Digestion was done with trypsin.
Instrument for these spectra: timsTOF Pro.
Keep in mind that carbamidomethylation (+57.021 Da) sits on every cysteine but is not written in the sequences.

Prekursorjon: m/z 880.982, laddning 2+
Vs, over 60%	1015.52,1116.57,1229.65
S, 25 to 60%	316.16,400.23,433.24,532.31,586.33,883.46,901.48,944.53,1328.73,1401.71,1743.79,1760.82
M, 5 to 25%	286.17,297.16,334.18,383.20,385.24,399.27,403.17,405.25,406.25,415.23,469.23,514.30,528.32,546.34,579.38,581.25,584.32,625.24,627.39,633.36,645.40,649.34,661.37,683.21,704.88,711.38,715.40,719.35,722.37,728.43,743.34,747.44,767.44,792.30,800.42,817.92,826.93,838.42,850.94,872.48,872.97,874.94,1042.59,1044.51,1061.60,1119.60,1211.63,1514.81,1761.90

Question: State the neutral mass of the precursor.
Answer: 1759.949 Da, where the mass equals 2 times (m/z − 1.00728).

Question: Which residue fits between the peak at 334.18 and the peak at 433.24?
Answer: The observed gap, 99.06, agrees with the residue mass of valine (V), 99.07.

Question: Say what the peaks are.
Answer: 316.16 = b3-H2O; 334.18 = b3; 383.20 = y3-NH3; 400.23 = y3; 415.23 = b4-H2O; 433.24 = b4; 514.30 = b5-H2O; 532.31 = b5; 586.33 = y5; 627.39 = b6-H2O; 645.40 = b6; 728.43 = b7-H2O; 800.42 = y7; 872.48 = parent-NH3^2; 883.46 = y8-H2O; 901.48 = y8; 1015.52 = y9; 1042.59 = b10-H2O; 1116.57 = y10; 1211.63 = y11-H2O; 1229.65 = y11; 1328.73 = y12; 1514.81 = y14

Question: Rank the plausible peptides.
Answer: VFSVVITNTVDSVPQR (prob. 0.99)

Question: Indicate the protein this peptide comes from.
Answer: Uncharacterized protein LOC109060512 (LOC109060512, A0A9Q9X6P3, Cyprinus carpio), residues 246 to 261; it is shared, with other genes numbering 3.

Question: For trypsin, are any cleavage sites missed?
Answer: No missed cleavages.

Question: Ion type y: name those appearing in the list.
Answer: y3, y5, y7, y8, y9, y10, y11, y12 and y14.